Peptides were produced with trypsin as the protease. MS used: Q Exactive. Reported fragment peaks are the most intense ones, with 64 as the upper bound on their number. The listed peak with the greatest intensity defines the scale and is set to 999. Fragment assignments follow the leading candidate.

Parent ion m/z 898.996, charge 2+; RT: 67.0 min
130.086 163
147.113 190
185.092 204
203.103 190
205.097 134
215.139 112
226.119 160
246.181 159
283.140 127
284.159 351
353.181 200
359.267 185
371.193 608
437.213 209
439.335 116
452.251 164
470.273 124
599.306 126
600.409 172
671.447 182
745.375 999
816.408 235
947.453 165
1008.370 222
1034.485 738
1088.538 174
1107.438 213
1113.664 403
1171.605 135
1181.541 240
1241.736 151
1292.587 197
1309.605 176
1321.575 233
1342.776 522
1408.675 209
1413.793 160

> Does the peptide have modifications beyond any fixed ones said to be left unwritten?
No, none.

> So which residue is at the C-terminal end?
Residue: lysine (K).

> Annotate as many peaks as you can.
147.113	y1
246.181	y2
359.267	y3
600.409	y6
671.447	y7
1113.664	y12
1241.736	y13
1342.776	y14
1413.793	y15
283.140	b3
130.086	y1-NH3
437.213	b5-H2O

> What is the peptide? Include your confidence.
GPQTATQGANSIAGAIIVK 0.99

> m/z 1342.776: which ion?
The m/z 1342.776 peak is y14, meaning the last 14 residues (TQGANSIAGAIIVK), charge 1+.

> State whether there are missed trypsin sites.
No missed sites.

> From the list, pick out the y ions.
y1, y2, y3, y6, y7, y12, y13, y14 and y15.